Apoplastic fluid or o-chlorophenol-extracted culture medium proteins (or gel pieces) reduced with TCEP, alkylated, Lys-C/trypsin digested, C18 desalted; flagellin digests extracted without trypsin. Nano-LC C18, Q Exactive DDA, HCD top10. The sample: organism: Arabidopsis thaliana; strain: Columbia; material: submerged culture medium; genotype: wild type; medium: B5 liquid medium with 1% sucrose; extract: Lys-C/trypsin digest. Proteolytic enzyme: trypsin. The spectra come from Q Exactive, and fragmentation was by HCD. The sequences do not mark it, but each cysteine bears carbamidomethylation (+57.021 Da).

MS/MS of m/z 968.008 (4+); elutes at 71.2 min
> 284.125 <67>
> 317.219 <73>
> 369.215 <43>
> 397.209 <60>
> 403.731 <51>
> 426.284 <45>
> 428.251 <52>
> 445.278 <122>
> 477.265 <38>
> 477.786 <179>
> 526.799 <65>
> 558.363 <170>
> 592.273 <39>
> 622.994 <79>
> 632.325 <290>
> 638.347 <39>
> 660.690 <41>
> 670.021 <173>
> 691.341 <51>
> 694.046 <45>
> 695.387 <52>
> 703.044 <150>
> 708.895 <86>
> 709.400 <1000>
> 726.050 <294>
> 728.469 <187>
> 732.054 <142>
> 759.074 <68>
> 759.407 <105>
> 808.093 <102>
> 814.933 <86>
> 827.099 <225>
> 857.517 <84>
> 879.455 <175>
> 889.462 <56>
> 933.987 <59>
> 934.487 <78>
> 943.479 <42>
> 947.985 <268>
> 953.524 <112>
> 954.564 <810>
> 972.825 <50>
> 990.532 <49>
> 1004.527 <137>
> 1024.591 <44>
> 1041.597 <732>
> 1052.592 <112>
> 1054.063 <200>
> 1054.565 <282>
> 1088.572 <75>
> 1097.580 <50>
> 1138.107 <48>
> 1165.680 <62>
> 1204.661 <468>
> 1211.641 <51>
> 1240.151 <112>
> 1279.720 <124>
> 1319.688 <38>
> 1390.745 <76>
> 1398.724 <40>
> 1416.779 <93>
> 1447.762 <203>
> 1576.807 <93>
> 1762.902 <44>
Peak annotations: 284.125 -> PAD internal, 317.219 -> y3, 397.209 -> LPAD internal, 403.731 -> b8²⁺, 426.284 -> b4, 428.251 -> y4-NH3, 445.278 -> y4, 477.265 -> b9²⁺, 477.786 -> y9²⁺, 526.799 -> b10²⁺, 558.363 -> y5, 592.273 -> PDEHL internal, 632.325 -> b17³⁺, 670.021 -> b18³⁺, 691.341 -> PDEHLV internal, 703.044 -> b19³⁺, 708.895 -> b13²⁺, 709.400 -> b7, 728.469 -> y7, 732.054 -> b20³⁺, 808.093 -> b22³⁺, 814.933 -> b15²⁺, 827.099 -> b23³⁺, 857.517 -> y8, 879.455 -> b16²⁺, 943.479 -> b25³⁺, 947.985 -> b17²⁺, 953.524 -> b9, 954.564 -> y9, 1004.527 -> b18²⁺, 1024.591 -> a10, 1041.597 -> y10, 1052.592 -> b10, 1054.063 -> b19²⁺, 1054.565 -> b19²⁺ iso1, 1088.572 -> b20-H2O²⁺, 1097.580 -> b20²⁺, 1138.107 -> b21-H2O²⁺, 1165.680 -> b11, 1204.661 -> y11, 1211.641 -> b22²⁺, 1240.151 -> b23²⁺, 1279.720 -> b12, 1390.745 -> y12, 1416.779 -> b13, 1447.762 -> y13, 1576.807 -> y14, 1762.902 -> y16
Likeliest peptide: GRVLPADPFVINHPDEHLVSVEGWYSPEGIIQGIK, probability 99%
Share of listed intensity explained: 88%
Bond coverage: 25 of 34
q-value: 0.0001
Order not fixed by the main ion series: G1-L4, P5-D7, P14-D15, G29-I30, G33-K35